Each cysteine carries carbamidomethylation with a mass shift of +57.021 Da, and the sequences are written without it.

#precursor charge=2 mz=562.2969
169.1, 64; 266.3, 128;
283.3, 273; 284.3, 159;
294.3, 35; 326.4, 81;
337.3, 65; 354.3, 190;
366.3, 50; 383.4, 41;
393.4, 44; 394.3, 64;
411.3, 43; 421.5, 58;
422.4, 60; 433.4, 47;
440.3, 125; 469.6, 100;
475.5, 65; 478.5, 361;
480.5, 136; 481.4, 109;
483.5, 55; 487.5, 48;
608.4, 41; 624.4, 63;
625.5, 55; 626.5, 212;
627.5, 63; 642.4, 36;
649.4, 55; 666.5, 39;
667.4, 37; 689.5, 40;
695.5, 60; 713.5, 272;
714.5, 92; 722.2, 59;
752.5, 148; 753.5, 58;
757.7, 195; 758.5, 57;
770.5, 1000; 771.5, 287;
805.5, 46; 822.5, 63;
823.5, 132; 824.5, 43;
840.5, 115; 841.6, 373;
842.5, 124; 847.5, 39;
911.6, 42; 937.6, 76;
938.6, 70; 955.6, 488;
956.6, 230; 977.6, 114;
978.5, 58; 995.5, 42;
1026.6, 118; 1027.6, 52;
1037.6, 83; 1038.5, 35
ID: PANAGSSVGVHK (0.99)
Mods: none
Chemical formula: C47H78N16O16
Theoretical neutral mass: 1122.5782 Da
Precursor mass error: +1.0 ppm
Explained intensity: 77%
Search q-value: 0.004
From protein: D-alanine--D-alanine ligase (ddl, Q6MQ94)
Protein positions: 184-195
Taxon: Bdellovibrio bacteriovorus
Precursor neutral mass: 1122.579 Da
Fragment annotation:
m/z 284.3: y2
m/z 440.3: y4
m/z 626.5: y6
m/z 713.5: y7
m/z 770.5: y8
m/z 841.6: y9
m/z 421.5: y9^2
m/z 955.6: y10
m/z 478.5: y10^2
m/z 1026.6: y11
m/z 169.1: b2
m/z 283.3: b3
m/z 354.3: b4
m/z 411.3: b5
m/z 840.5: b10
m/z 977.6: b11
m/z 366.3: y3-17
m/z 422.4: y4-18
m/z 608.4: y6-18
m/z 695.5: y7-18
m/z 752.5: y8-18
m/z 937.6: y10-18
m/z 337.3: b4-17
m/z 393.4: b5-18
m/z 394.3: b5-17
m/z 666.5: b8-18
m/z 822.5: b10-18
m/z 266.3: y2-18 or b3-17
m/z 823.5: y9-18 or b10-17
m/z 627.5: y6 iso1
m/z 714.5: y7 iso1
m/z 771.5: y8 iso1
m/z 842.5: y9 iso1
m/z 956.6: y10 iso1
m/z 978.5: b11 iso1
m/z 1027.6: y11 iso1

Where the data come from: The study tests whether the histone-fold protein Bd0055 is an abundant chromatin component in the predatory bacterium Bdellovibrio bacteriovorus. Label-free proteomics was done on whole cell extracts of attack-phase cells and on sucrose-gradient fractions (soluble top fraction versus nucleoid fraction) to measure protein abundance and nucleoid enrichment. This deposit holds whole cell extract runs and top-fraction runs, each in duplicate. Conditions of this sample: organism: Bdellovibrio bacteriovorus; material: cells; extract: sucrose gradient top fraction (soluble cytosolic proteins); method: LTQ Orbitrap Velos, CID, 120 min stepped gradient. The digestion used trypsin. Fragmented using CID. Fragment m/z values are accurate only to about 0.5.